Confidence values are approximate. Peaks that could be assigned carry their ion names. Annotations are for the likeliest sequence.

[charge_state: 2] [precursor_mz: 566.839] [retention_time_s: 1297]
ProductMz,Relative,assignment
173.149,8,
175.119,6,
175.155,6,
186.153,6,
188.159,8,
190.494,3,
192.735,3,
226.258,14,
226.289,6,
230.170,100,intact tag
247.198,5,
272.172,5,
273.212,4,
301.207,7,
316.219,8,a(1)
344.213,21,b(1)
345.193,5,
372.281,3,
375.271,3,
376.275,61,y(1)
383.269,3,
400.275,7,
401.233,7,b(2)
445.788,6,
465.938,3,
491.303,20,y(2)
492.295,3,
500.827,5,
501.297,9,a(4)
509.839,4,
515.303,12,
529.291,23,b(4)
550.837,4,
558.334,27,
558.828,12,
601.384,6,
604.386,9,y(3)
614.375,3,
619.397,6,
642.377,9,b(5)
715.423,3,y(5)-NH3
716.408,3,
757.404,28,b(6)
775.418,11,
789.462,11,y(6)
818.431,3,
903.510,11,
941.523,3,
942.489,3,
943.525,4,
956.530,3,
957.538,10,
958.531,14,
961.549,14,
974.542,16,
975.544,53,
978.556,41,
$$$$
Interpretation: [TMT6plex]-NGGAIDK[TMT6plex] [90%]
Formula: C43[13C]8H87N11[15N]2O15; Bond coverage: 5 of 6; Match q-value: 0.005; Protein match: UBX domain-containing protein 7 (UBXN7, O94888); Neutral mass: 1131.663 Da; Order not shown by the fragments: G3-A4

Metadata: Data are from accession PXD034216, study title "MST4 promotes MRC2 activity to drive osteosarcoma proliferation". Source species: Homo sapiens. The protease used was trypsin. How were the spectra acquired? On Orbitrap Fusion, using HCD.